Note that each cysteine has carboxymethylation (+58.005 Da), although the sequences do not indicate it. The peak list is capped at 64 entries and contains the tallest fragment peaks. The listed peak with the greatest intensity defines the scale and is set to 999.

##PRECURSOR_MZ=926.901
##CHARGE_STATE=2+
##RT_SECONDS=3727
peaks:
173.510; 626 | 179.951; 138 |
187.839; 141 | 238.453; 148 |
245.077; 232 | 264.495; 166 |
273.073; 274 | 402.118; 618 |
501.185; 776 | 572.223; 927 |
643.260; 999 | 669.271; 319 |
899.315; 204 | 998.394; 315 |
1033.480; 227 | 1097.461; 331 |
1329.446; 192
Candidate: [Acetyl]-DEDVAAIVIDNGSGM[Oxidation]CK - about even or [Acetyl]-DEDVAALVIDNGSGM[Oxidation]CK - about even
I/L variants: identical fragment masses.
Precursor neutral mass: 1851.787 Da
Marked peaks for the leading candidate:
245.08,internal ED
402.12,b3
501.19,b4
572.22,b5
643.26,b6
998.39,y9
1097.46,y10

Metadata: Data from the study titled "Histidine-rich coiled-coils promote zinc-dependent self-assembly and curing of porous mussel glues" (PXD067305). Sample species: Mytilus edulis. Protease for the digest: trypsin. Instrument of acquisition: Orbitrap Fusion.